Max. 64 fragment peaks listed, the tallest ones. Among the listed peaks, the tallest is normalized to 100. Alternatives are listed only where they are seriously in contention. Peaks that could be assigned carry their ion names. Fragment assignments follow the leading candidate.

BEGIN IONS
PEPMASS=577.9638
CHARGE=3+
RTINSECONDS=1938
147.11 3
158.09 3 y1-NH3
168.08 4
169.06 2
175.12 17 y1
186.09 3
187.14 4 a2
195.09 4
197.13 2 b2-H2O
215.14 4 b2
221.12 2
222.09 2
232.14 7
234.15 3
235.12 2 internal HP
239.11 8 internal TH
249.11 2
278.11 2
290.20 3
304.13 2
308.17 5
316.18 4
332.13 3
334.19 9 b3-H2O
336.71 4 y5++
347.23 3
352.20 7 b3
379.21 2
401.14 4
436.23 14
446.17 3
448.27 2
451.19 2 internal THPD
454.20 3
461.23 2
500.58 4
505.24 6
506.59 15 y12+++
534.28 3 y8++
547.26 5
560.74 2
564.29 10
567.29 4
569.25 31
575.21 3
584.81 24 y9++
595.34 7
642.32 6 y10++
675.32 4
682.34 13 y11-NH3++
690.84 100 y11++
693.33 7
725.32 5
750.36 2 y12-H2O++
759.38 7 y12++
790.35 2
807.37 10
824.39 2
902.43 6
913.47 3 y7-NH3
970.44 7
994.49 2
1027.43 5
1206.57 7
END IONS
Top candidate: ITHPDTHEELRLDR
ID confidence: confident
Mods: none | Chemical formula: C73H118N24O25 | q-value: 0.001 | Observed mass: 1730.870 Da | Order taken from the database: I1-T2, H7-E9, L10-D13

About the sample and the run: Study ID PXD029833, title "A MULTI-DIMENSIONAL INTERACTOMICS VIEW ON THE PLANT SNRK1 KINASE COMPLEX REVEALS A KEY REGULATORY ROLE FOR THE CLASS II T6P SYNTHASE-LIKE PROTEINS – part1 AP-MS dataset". The sample derives from Arabidopsis thaliana. Digestion enzyme: trypsin.